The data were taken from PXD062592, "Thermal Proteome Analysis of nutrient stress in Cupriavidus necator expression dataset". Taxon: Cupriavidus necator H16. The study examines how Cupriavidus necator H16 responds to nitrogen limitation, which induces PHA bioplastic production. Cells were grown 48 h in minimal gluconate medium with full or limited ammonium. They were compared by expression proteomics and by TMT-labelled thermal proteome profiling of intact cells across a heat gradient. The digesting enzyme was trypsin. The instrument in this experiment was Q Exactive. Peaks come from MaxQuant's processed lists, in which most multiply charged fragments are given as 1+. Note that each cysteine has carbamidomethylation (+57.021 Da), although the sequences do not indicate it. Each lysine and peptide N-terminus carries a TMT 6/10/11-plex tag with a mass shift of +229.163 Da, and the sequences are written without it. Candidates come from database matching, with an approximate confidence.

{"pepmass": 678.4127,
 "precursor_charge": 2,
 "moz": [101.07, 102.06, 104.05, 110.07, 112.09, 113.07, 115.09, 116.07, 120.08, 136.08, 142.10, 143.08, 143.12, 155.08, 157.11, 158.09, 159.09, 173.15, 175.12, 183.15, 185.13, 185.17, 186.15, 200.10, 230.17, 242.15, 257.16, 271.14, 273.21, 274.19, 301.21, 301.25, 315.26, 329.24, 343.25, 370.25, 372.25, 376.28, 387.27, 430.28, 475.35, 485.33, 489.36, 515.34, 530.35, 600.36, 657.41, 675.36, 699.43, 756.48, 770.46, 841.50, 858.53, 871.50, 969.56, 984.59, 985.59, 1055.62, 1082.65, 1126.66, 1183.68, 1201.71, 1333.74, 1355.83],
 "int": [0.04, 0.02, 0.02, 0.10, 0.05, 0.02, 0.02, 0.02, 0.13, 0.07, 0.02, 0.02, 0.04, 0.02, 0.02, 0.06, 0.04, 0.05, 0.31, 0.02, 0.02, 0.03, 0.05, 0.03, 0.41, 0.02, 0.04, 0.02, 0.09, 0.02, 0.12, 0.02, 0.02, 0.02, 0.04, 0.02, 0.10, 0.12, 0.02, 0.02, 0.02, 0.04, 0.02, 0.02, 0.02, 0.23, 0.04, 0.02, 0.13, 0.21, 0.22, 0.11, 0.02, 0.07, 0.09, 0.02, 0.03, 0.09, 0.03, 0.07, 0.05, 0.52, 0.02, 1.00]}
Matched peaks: [(101.07, "immonium Q"), (112.09, "immonium R-NH3"), (157.11, "y1-H2O+"), (158.09, "y1-NH3+"), (175.12, "y1+"), (230.17, "tag ion"), (242.15, "VAA internal"), (257.16, "y2-NH3+"), (271.14, "AAQ internal"), (273.21, "a1+"), (274.19, "y2+"), (301.21, "b1+"), (370.25, "y3-NH3+"), (372.25, "b2+"), (387.27, "y3+"), (485.33, "b3+"), (515.34, "y4+"), (600.36, "b4+"), (657.41, "y6+"), (699.43, "b5+"), (756.48, "y7+"), (770.46, "b6+"), (841.50, "b7+"), (871.50, "y8+"), (969.56, "b8+"), (984.59, "y9+"), (1055.62, "y10+"), (1082.65, "b9+"), (1355.83, "prec+")]
Putative peptide: AALDVAAQLVR
Est. probability: 99%
Chemical formula: C57[13C]4H107N16[15N]O17
Calculated mass: 1354.8135 Da
Matched intensity: 68%
Bond coverage: 10 of 10
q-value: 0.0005